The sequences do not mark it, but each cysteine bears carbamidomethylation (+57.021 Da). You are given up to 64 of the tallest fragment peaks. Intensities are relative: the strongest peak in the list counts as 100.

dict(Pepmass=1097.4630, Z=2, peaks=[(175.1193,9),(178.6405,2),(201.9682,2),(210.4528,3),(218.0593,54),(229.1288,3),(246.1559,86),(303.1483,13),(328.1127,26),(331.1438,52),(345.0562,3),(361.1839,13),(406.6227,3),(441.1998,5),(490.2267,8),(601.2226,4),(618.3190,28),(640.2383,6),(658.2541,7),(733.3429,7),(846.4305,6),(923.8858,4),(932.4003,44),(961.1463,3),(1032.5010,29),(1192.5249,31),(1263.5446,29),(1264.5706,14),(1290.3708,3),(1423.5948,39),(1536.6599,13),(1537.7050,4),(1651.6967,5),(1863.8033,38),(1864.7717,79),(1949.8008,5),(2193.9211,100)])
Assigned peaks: y1 at 175.12 | y2 at 246.16 | y3 at 361.18 | y4 at 490.23 | y5 at 618.32 | y6 at 733.34 | y7 at 846.43 | y9 at 1032.50 | y10 at 1192.52 | y11 at 1263.54 | y12 at 1423.59 | y13 at 1536.66 | y14 at 1651.70 | y16 at 1863.80 | y16 2+ at 932.40 | b2 at 218.06 | b3 at 331.14 | b6 at 658.25 | y2-NH3 at 229.13 | y16-NH3 2+ at 923.89 | b6-H2O at 640.24 | a3 at 303.15 | precursor at 2193.92 | internal PDD at 328.11 | internal LPDD at 441.20
Top candidate: CGLPDDLCACGELDKEDAR [confident]
Monoisotopic mass: 2192.9137 Da; Precursor mass error: -1.0 ppm; Matched intensity: 84%; Bond coverage: 15 of 18; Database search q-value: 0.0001; Observed mass: 2192.911 Da

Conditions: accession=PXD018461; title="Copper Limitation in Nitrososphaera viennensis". The sample was taken from Nitrososphaera viennensis EN76. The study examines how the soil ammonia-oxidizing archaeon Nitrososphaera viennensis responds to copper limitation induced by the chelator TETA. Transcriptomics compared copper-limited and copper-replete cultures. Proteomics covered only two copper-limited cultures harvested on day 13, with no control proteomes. Sample details: strain: EN76; material: cells; treatment: copper limitation (TETA chelator); time: 13 days; extract: TRIzol protein extract. The protein sample was treated with trypsin for digestion. Analysis was carried out on Q Exactive Plus. These are deconvoluted peaks, so an ion of higher charge, the precursor included, can appear at its 1+ m/z.